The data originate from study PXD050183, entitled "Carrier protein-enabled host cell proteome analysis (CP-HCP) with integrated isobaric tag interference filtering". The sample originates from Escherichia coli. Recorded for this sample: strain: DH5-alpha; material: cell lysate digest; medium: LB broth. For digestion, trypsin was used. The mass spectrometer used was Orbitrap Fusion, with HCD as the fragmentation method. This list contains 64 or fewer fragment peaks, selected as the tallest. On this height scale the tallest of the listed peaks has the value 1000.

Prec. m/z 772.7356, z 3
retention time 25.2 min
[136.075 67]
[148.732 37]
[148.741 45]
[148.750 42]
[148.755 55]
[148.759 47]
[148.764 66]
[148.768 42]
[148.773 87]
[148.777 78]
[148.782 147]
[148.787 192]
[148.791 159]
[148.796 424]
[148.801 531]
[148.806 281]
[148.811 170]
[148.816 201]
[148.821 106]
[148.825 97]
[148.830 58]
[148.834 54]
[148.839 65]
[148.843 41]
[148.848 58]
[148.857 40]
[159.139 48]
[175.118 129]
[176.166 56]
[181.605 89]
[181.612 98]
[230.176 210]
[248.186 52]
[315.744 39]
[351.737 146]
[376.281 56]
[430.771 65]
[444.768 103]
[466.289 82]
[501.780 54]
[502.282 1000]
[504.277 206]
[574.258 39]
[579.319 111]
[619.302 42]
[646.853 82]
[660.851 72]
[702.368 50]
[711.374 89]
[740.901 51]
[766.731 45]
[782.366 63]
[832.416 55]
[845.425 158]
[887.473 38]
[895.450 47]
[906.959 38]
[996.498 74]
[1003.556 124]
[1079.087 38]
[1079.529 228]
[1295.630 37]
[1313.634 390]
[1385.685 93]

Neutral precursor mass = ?
Taking the proton mass 1.00728 off the m/z and then multiplying by 3 gives 2315.185 Da.

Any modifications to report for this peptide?
Yes; a TMT 6/10/11-plex tag on the N-terminus and a TMT 6/10/11-plex tag on K1.

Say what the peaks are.
175.118: y1 +R | 504.277: y4 +LSE | 619.302: y5 +D | 782.366: y6 +Y | 895.450: y7 +L | 996.498: y8 +T | 1313.634: y11 +PGY | 351.737: b2++ +[TMT6plex]-K[TMT6plex]D | 444.768: b4++ +GE | 1003.556: b5 +D | 502.282: b5++ | 579.319: b7++ +PG | 660.851: b8++ +Y | 711.374: b9++ +T | 906.959: b12++ +LYD | 1295.630: y11-H2O | 702.368: b9-H2O++ | 766.731: prec-H2O+++ | 136.075: imm. Y

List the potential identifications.
[TMT6plex]-K[TMT6plex]DGEDPGYTLYDLSER (99%)

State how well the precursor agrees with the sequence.
Taking 772.7302 as the calculated m/z, the error equals +7.0 ppm.

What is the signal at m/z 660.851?
The peak at m/z 660.851 comes from b8++, that is, the first 8 residues (KDGEDPGY), charge 2+.

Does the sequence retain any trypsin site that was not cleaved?
Uncut after K1; total 1.

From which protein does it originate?
Glutamate decarboxylase beta (gadB, P69911), residues 383 to 398.